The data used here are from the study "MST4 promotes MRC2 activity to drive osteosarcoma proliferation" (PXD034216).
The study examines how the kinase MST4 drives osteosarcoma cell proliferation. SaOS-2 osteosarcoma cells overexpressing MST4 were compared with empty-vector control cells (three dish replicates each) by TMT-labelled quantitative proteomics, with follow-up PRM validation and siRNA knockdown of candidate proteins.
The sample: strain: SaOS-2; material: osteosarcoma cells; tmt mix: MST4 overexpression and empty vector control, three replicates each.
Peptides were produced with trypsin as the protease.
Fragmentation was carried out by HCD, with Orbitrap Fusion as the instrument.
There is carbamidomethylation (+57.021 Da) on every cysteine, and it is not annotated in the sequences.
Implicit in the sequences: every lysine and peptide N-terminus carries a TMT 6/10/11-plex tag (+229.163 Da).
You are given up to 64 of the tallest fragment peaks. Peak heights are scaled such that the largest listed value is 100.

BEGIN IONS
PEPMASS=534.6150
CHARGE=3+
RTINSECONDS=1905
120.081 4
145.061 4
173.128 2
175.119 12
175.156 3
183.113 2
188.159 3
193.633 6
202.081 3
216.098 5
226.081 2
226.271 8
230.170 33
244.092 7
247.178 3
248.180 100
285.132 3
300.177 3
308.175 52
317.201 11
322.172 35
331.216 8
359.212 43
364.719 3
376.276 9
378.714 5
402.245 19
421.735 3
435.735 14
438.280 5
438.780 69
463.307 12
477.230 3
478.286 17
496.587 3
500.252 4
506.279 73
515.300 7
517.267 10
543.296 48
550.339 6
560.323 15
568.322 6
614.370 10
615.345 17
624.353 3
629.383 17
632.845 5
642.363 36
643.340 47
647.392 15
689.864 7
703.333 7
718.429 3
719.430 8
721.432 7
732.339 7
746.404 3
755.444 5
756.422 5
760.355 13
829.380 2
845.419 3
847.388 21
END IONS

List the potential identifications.
SPEVLSGGEDGAVR
Confidence: 0.99

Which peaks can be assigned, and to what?
y1 = 175.119 | internal-SGG = 202.081 | internal-GGE-H2O = 226.081 | tag ion = 230.170 | internal-GGE = 244.092 | b1 = 317.201 | y4 = 402.245 | a3 = 515.300 | y5 = 517.267 | b3 = 543.296 | a4 = 614.370 | b4-H2O = 624.353 | b4 = 642.363 | y7 = 703.333 | b5 = 755.444 | y8 = 760.355 | y9-H2O = 829.380 | y9 = 847.388

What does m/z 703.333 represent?
m/z 703.333: y7, the last 7 residues (GEDGAVR), charge 1+.

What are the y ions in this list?
y1, y4, y5, y7, y8 and y9.

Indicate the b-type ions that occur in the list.
b1, b3, b4 and b5.